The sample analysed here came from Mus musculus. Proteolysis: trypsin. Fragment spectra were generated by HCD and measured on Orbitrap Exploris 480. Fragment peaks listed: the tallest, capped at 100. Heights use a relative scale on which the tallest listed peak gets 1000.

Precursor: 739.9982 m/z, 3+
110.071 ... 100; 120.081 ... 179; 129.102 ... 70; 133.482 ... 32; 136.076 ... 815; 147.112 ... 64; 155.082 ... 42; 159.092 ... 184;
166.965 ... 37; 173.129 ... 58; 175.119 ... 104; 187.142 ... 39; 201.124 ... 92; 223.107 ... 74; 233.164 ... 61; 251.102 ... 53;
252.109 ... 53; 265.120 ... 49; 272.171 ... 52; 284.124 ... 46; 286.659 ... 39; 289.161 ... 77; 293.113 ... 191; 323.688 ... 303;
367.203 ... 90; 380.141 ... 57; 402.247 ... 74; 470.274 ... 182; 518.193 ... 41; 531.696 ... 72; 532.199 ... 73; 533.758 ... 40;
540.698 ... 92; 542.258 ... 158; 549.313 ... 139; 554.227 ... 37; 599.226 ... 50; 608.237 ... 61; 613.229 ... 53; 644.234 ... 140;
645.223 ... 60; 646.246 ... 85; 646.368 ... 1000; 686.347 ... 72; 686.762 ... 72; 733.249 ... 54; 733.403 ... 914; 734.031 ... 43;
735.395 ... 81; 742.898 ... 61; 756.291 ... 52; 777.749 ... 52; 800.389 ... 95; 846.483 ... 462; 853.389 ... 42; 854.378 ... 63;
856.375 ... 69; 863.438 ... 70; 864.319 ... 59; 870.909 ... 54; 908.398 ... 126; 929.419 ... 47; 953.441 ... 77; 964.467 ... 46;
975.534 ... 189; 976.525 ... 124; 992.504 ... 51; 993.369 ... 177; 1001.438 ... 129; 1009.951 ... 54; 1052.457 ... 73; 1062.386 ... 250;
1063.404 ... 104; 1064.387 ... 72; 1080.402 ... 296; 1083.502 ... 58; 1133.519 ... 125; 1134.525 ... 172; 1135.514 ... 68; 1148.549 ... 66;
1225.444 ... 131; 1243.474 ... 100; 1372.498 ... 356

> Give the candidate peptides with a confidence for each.
1. YESHESMESYEISPFINR (confident)

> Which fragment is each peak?
175.119 (y1), 289.161 (y2), 402.247 (y3), 549.313 (y4), 646.368 (y5), 323.688 (y5(2+)), 733.403 (y6), 367.203 (y6(2+)), 846.483 (y7), 975.534 (y8), 293.113 (b2), 380.141 (b3), 646.246 (b5), 864.319 (b7), 993.369 (b8), 1080.402 (b9), 540.698 (b9(2+)), 1243.474 (b10), 1372.498 (b11), 686.762 (b11(2+)), 1062.386 (b9-H2O), 531.696 (b9-H2O(2+)), 1225.444 (b10-H2O), 613.229 (b10-H2O(2+)), 265.120 (a2), 173.129 (internal IS-CO), 201.124 (internal IS), 223.107 (internal SY-CO), 251.102 (internal SY), 110.071 (imm H), 120.081 (imm F), 136.076 (imm Y), 532.199 (b9-H2O(2+) 13C)

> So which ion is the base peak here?
The peak at m/z 646.368 comes from y5, that is, the last 5 residues (PFINR), charge 1+.